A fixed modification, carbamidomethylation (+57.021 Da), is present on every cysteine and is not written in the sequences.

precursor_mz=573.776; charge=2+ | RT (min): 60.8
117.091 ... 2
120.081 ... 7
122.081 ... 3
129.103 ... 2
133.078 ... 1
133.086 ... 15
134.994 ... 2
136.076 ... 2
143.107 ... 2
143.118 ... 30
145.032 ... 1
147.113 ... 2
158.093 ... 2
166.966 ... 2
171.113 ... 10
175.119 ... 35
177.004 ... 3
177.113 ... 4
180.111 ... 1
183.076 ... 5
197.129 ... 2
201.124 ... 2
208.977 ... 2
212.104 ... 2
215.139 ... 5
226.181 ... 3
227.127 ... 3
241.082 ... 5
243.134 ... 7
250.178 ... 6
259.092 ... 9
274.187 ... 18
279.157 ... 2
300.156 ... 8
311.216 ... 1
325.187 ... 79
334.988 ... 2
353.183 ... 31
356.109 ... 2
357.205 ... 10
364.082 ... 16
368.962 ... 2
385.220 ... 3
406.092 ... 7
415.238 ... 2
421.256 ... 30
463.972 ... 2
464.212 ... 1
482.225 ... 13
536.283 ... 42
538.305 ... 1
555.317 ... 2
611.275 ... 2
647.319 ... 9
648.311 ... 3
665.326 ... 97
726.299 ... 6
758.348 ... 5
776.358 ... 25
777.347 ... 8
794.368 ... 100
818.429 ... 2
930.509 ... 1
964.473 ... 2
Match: [Gln->pyro-Glu]-QAGLEEDFVR
Chance of being right: 0.99
Modified residues: cyclisation to pyroglutamate on the N-terminus
Molecular formula: C50H75N13O18
Calculated mass: 1145.5353 Da
Matched intensity: 83%
Bonds covered: 7 of 9
Protein: Protein FAM161B (FAM161B, Q96MY7)
Organism: Homo sapiens
Precursor neutral mass: 1145.537 Da
Residues whose order the peaks leave open: Q1-A2, G3-L4
Peak assignments:
- 120.081: imm(F)
- 143.118: int. GL-CO
- 158.093: y1-NH3
- 171.113: int. GL
- 175.119: y1
- 183.076: b2
- 212.104: a3
- 215.139: int. LE-CO
- 241.082: int. EE-H2O
- 243.134: int. LE
- 259.092: int. EE
- 274.187: y2
- 300.156: int. GLE
- 325.187: a4
- 353.183: b4
- 421.256: y3
- 464.212: b5-H2O
- 482.225: b5
- 536.283: y4
- 647.319: y5-H2O
- 665.326: y5
- 726.299: b7
- 776.358: y6-H2O
- 777.347: y6-NH3
- 794.368: y6
- 964.473: y8

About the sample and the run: The sample derives from Homo sapiens. Proteolytic enzyme: trypsin. Fragmentation type: HCD.